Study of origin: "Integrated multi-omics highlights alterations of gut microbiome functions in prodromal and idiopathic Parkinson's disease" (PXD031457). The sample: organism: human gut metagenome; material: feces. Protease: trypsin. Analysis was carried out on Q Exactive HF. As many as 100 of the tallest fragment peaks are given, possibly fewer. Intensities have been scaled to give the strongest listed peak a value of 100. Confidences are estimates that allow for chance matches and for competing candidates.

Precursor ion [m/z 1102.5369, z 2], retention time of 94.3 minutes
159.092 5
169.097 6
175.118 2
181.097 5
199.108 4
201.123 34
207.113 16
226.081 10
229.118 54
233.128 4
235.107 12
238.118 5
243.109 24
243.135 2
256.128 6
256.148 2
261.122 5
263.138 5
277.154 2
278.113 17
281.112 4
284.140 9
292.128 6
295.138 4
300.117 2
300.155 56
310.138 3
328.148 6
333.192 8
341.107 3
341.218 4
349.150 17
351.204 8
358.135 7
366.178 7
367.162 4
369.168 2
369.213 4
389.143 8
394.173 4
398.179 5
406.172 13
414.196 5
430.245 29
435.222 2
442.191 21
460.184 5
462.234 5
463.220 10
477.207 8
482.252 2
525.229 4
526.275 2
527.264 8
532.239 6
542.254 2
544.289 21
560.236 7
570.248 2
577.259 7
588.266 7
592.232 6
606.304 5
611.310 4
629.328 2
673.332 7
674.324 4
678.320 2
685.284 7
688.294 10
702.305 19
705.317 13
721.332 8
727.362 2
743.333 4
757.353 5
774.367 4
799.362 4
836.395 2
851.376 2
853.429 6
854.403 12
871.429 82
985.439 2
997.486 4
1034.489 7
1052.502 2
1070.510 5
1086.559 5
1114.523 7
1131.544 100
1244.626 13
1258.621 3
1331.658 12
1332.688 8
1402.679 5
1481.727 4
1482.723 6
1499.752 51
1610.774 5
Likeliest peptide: DIAYNQPASLPYPTENPWK (99%)
Theoretical neutral mass: 2203.0586 Da | Bond coverage: 15 of 18 | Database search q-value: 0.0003 | Order not shown by the fragments: D1-I2, P7-A8, W18-K19
Peak assignments: [(159.092, "immonium W"), (169.097, "int PA"), (181.097, "int PT-H2O"), (199.108, "int PT"), (201.123, "a2"), (207.113, "int AY-CO"), (229.118, "b2"), (233.128, "int PY-CO"), (235.107, "int AY"), (238.118, "int PAS-H2O"), (243.109, "int NQ"), (256.128, "int PAS"), (261.122, "int PY"), (278.113, "int YN"), (284.140, "int PW"), (300.155, "b3"), (310.138, "int PTE-H2O"), (328.148, "int PTE"), (333.192, "y2"), (349.150, "int AYN"), (369.213, "int PASL"), (398.179, "int NPW"), (406.172, "int YNQ"), (430.245, "y3"), (435.222, "a4"), (442.191, "int PTEN"), (462.234, "int IAYN"), (463.220, "b4"), (477.207, "int AYNQ"), (526.275, "y4-H2O"), (527.264, "y4-NH3"), (544.289, "y4"), (560.236, "b5-NH3"), (577.259, "b5"), (588.266, "int PYPTE"), (629.328, "int PASLPY"), (673.332, "y5"), (688.294, "b6-NH3"), (702.305, "int PYPTEN"), (705.317, "b6"), (757.353, "y6-NH3"), (774.367, "y6"), (853.429, "y7-H2O"), (854.403, "y7-NH3"), (871.429, "y7"), (1034.489, "y8"), (1114.523, "y9-NH3"), (1131.544, "y9"), (1244.626, "y10"), (1331.658, "y11"), (1481.727, "y13-H2O"), (1482.723, "y13-NH3"), (1499.752, "y13"), (1610.774, "y14-NH3")]